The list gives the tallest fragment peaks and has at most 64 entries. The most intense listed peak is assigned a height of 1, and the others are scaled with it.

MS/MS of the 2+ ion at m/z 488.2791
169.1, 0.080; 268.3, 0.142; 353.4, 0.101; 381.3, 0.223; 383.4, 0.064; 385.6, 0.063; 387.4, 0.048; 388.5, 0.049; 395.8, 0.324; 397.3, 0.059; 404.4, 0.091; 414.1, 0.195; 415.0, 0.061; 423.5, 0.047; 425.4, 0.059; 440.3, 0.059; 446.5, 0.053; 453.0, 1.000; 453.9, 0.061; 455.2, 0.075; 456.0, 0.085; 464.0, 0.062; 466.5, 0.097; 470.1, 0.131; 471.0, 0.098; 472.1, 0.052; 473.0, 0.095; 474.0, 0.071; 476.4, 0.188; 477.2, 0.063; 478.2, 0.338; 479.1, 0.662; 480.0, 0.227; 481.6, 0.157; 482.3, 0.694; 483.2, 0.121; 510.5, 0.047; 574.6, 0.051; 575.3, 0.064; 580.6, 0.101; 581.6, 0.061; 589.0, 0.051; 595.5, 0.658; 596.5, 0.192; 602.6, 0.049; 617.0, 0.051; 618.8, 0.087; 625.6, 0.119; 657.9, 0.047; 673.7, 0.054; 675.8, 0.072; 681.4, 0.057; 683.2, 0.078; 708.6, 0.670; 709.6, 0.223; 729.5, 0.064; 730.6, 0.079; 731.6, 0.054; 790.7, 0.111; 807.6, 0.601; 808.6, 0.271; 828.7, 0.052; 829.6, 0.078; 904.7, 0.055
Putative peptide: APVILGYDK [99%]
Modified residues: none; Theoretical neutral mass: 974.5437 Da; Precursor error: -0.0 ppm; Matched intensity: 61%; Protein: DUF3598 domain-containing protein (SELMODRAFT_410951, D8RHI8); Position in protein: 158-166; Protein's organism: Selaginella moellendorffii; Measured neutral mass: 974.544 Da
Assignments:
169.1, 0.080 = b2; 268.3, 0.142 = b3; 353.4, 0.101 = a4; 381.3, 0.223 = b4; 383.4, 0.064 = none; 385.6, 0.063 = none; 387.4, 0.048 = none; 388.5, 0.049 = none; 395.8, 0.324 = none; 397.3, 0.059 = none; 404.4, 0.091 = y7²⁺; 414.1, 0.195 = none; 415.0, 0.061 = none; 423.5, 0.047 = none; 425.4, 0.059 = y3; 440.3, 0.059 = none; 446.5, 0.053 = none; 453.0, 1.000 = y8²⁺; 453.9, 0.061 = none; 455.2, 0.075 = none; 456.0, 0.085 = none; 464.0, 0.062 = none; 466.5, 0.097 = a5; 470.1, 0.131 = none; 471.0, 0.098 = none; 472.1, 0.052 = none; 473.0, 0.095 = none; 474.0, 0.071 = none; 476.4, 0.188 = b5-H2O; 477.2, 0.063 = none; 478.2, 0.338 = none; 479.1, 0.662 = precursor-H2O²⁺; 480.0, 0.227 = none; 481.6, 0.157 = none; 482.3, 0.694 = y4; 483.2, 0.121 = y4 isotope; 510.5, 0.047 = none; 574.6, 0.051 = none; 575.3, 0.064 = none; 580.6, 0.101 = none; 581.6, 0.061 = none; 589.0, 0.051 = none; 595.5, 0.658 = y5; 596.5, 0.192 = y5 isotope; 602.6, 0.049 = none; 617.0, 0.051 = none; 618.8, 0.087 = none; 625.6, 0.119 = none; 657.9, 0.047 = none; 673.7, 0.054 = none; 675.8, 0.072 = none; 681.4, 0.057 = none; 683.2, 0.078 = none; 708.6, 0.670 = y6; 709.6, 0.223 = y6 isotope; 729.5, 0.064 = none; 730.6, 0.079 = none; 731.6, 0.054 = none; 790.7, 0.111 = none; 807.6, 0.601 = y7; 808.6, 0.271 = y7 isotope; 828.7, 0.052 = none; 829.6, 0.078 = b8; 904.7, 0.055 = y8

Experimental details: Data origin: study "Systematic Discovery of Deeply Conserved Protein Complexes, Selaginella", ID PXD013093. Sampled organism(s): Selaginella moellendorffii. Sample details: run type: fraction series; material: green tissue; extract: native protein extract, size exclusion chromatography; fraction: SEC fraction 23. Peptides were generated by digestion with trypsin. Acquired on Orbitrap Fusion Lumos. Expect fragment mass errors of up to 0.5 m/z.